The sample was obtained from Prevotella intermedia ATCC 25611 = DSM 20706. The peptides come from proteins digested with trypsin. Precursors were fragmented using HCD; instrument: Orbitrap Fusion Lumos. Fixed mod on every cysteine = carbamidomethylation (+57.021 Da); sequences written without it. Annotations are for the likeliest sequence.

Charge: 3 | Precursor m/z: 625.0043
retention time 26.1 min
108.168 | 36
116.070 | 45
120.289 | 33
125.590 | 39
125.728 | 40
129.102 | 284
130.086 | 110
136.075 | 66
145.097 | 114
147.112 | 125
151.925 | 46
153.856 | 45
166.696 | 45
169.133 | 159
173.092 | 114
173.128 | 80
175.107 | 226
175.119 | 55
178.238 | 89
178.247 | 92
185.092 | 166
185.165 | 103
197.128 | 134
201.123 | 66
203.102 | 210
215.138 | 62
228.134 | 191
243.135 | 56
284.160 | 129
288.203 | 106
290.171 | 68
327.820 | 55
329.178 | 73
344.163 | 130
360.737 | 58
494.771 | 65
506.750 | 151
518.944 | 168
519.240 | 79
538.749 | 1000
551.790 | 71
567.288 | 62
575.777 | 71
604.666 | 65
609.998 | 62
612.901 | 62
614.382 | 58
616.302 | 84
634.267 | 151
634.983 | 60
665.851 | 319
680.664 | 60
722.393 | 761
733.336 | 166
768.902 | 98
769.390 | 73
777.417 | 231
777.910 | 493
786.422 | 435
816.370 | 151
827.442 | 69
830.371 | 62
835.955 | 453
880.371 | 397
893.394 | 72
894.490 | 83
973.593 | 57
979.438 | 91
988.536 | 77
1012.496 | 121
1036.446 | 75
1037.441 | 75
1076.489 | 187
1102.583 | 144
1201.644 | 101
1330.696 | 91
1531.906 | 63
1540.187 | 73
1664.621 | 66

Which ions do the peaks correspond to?
175.107 a2+ | 175.119 y1+ | 185.092 b2-H2O+ | 203.102 b2+ | 284.160 b3-H2O+ | 288.203 y2+ | 329.178 y5-NH3++ | 494.771 y8++ | 551.790 y9++ | 665.851 y11++ | 722.393 y12++ | 777.417 y13-H2O++ | 777.910 y13-NH3++ | 786.422 y13++ | 827.442 y14-NH3++ | 835.955 y14++ | 988.536 y8+ | 1102.583 y9+ | 1201.644 y10+ | 1330.696 y11+

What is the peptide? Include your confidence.
TTVQIEVNGEKKEELR
Chance of being right: 0.99

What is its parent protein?
Por secretion system protein (CLI71_08115, A0A2A6EF27), residues 341 to 356; the same sequence is also encoded elsewhere (other genes: 13).

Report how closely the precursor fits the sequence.
Taking 625.0057 as the calculated m/z, the error equals -2.2 ppm.

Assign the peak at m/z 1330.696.
mz=1330.696; ion=y11+; description=the last 11 residues (EVNGEKKEELR), charge 1+